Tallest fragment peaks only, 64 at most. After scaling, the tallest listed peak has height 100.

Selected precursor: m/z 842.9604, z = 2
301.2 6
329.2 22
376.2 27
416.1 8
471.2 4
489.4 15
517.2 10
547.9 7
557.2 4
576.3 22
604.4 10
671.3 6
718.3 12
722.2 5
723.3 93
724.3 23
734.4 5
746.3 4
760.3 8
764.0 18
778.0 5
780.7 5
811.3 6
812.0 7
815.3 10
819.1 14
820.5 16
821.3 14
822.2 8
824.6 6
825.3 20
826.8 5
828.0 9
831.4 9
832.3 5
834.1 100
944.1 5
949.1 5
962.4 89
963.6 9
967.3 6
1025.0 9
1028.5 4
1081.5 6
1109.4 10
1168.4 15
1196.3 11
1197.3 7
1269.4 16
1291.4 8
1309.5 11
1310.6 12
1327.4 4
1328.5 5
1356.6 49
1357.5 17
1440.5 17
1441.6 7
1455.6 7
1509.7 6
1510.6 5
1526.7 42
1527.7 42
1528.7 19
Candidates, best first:
#1 [TMT6plex]-VSTSNEDFSLK[TMT6plex] [99%]
Mods: a TMT 6/10/11-plex tag on the N-terminus and a TMT 6/10/11-plex tag on K11 | Molecular formula: C68[13C]8H123N15[15N]2O25 | Explained intensity: 57% | Bonds covered: 9 of 10 | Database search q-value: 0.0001 | Protein: Probable helicase senataxin (SETX, Q7Z333) | Stretches of unproven order: E6-D7
Interpreted peaks:
mz,ion
301.2,a1
329.2,b1
376.2,y1
416.1,b2
471.2,y2-H2O
489.4,y2
517.2,b3
576.3,y3
604.4,b4
718.3,b5
723.3,y4
724.3,y4 iso1
834.1,parent-H2O++
962.4,b7
967.3,y6
1109.4,b8
1168.4,y8 or a9
1269.4,y9
1309.5,b10
1356.6,y10
1357.5,y10 iso1

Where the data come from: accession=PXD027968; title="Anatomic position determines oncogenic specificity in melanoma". Species of origin: Homo sapiens. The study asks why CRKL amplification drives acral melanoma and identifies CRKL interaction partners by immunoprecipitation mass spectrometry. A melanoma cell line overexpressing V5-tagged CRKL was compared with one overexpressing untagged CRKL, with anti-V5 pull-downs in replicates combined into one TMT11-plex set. Proteins were subjected to digestion with trypsin. How were the spectra acquired? On Orbitrap Fusion Lumos, using CID. Fragments were measured at unit resolution, so match them within 0.5 m/z.